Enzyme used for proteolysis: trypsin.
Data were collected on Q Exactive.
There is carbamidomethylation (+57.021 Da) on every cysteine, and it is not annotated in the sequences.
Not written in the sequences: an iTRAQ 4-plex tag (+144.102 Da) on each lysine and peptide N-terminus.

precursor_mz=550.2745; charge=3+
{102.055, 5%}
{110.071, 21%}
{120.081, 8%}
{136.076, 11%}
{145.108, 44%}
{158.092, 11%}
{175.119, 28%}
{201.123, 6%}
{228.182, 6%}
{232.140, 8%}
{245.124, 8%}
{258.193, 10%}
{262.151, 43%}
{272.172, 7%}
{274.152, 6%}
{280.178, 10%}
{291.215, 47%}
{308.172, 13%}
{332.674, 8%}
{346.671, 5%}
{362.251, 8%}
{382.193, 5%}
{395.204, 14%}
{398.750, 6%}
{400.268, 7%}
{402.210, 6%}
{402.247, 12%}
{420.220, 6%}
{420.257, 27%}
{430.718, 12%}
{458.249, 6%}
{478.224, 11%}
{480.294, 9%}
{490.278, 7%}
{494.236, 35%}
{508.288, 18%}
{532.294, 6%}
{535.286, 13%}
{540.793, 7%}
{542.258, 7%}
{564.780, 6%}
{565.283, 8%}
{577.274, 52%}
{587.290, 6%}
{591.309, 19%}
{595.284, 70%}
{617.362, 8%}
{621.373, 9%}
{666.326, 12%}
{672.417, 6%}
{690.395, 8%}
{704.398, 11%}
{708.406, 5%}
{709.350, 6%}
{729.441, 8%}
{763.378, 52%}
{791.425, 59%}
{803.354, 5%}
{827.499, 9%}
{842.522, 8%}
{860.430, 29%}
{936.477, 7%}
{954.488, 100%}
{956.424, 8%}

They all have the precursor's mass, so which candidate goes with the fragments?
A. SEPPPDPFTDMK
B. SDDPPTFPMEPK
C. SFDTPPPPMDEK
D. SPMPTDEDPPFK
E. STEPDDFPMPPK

SFDTPPPPMDEK, option C. How many b and y ions does each candidate match? 3 for A, 3 for B, 12 for C, 3 for D and 3 for E.

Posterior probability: 0.99
Explained peaks:
mz,ion
102.055,imm. E
120.081,imm. F
145.108,intact tag
232.140,b(1)
291.215,y(1)
382.193,y(5)(2+)
402.247,y(2)-18
420.257,y(2)
430.718,y(6)(2+)
494.236,b(3)
535.286,y(3)
577.274,b(4)-18
595.284,b(4)
666.326,y(4)
709.350,y(11)(2+)
763.378,y(5)
860.430,y(6)